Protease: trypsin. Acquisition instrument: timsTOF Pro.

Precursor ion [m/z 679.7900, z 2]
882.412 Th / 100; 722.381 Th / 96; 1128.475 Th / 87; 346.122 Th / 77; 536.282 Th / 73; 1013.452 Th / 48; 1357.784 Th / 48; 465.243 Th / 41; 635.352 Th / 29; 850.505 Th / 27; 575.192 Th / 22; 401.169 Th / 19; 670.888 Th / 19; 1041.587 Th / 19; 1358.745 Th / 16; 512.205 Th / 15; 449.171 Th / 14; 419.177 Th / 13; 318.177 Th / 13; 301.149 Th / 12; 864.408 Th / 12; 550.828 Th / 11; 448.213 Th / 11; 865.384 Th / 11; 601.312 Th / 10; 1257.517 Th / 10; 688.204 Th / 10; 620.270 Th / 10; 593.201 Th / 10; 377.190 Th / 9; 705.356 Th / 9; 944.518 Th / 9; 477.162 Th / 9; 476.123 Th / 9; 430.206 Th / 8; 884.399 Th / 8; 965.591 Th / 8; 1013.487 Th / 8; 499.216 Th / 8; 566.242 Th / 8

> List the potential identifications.
1. TEDMC[+57.0215]SVAFNGK, 99%

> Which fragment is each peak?
| m/z | ion |
|---|---|
| 882.412 | y8 |
| 722.381 | y7 |
| 1128.475 | y10 |
| 346.122 | b3 |
| 536.282 | y5 |
| 1013.452 | y9 |
| 465.243 | y4 |
| 635.352 | y6 |
| 449.171 | a4 |
| 318.177 | y3 |
| 301.149 | y3-NH3 |
| 864.408 | y8-H2O |
| 448.213 | y4-NH3 |
| 865.384 | y8-NH3 |
| 1257.517 | y11 |
| 705.356 | y7-NH3 |
| 477.162 | b4 |

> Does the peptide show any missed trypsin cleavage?
None were missed.

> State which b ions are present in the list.
b3 and b4.

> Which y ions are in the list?
y3, y4, y5, y6, y7, y8, y9, y10 and y11.

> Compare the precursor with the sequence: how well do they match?
Theoretical m/z 679.7894; mass error +0.9 ppm.